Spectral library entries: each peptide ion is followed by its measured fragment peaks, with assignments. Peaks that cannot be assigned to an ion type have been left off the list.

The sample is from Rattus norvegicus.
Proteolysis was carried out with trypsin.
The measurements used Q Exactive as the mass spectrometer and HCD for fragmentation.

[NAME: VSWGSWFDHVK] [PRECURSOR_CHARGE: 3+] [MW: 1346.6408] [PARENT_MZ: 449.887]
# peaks
(147.113 17) [y1]
(159.091 100) [imm W]
(159.112 34) [a2]
(187.108 16) [b2]
(237.135 9) [int. HV]
(244.109 5) [int. WG]
(246.124 69) [int. SW-CO]
(246.180 7) [y2]
(253.093 8) [int. DH]
(274.118 38) [int. SW]
(331.140 10) [int. SWG]
(352.161 7) [int. DHV]
(383.241 22) [y3]
(400.161 11) [int. FDH]
(480.255 4) [y4-H2O]
(498.267 17) [y4]
(645.336 23) [y5]
(831.412 13) [y6]
(918.448 12) [y7]
(957.454 10) [y8-H2O]
(975.465 53) [y8]
//
Confidence: very strong

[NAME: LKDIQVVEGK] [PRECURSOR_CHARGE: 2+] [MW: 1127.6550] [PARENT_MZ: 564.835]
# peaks
(147.113 54) [y1]
(186.124 18) [y2-H2O]
(187.107 13) [y2-NH3]
(204.134 100) [y2]
(242.187 19) [b2]
(333.179 20) [y3]
(357.175 19) [int. DIQ]
(432.246 18) [y4]
(870.448 26) [y8-NH3]
(887.478 88) [y8]
//
Confidence: very strong

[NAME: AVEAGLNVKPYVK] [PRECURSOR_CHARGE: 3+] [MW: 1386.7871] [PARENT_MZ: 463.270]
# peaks
(143.118 100) [a2]
(147.113 28) [y1]
(171.113 32) [b2]
(246.182 11) [y2]
(258.108 13) [int. EAG]
(285.156 9) [int. GLN]
(353.180 5) [b4-H2O]
(360.193 7) [int. PYV]
(424.256 5) [y7 2+]
(488.288 8) [y4-H2O]
(506.297 37) [y4]
(509.308 4) [y9 2+]
(544.827 8) [y10 2+]
(600.342 7) [y11-H2O 2+]
(609.348 6) [y11 2+]
(634.393 17) [y5]
(733.463 10) [y6]
(830.474 4) [y7-NH3]
(847.505 18) [y7]
(1017.603 7) [y9]
//
Confidence: very strong

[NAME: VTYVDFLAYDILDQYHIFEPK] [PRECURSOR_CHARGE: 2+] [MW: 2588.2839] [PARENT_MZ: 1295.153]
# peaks
(201.124 14) [b2]
(244.166 81) [y2]
(263.103 13) [int. DF]
(265.118 16) [int. TY]
(346.176 78) [b3-H2O]
(355.197 26) [y3-H2O]
(362.170 16) [int. VDF]
(364.187 33) [b3]
(376.186 22) [int. DFL]
(378.166 37) [int. YVD]
(475.256 12) [int. VDFL]
(479.213 24) [int. TYVD]
(520.276 33) [y4]
(560.270 12) [b5-H2O]
(578.282 32) [b5]
(633.361 23) [y5]
(697.351 12) [a6]
(707.339 21) [b6-H2O]
(725.349 29) [b6]
(770.415 53) [y6]
(820.421 15) [b7-H2O]
(838.431 22) [b7]
(891.460 12) [b8-H2O]
(909.471 20) [b8]
(933.476 27) [y7]
(1044.520 11) [y8-NH3]
(1061.540 39) [y8]
(1176.568 46) [y9]
(1289.653 52) [y10]
(1402.736 39) [y11]
(1517.765 68) [y12]
(1680.827 87) [y13]
(1751.868 100) [y14]
(1864.959 37) [y15]
(2012.021 14) [y16]
(2127.047 22) [y17]
//
Confidence: very strong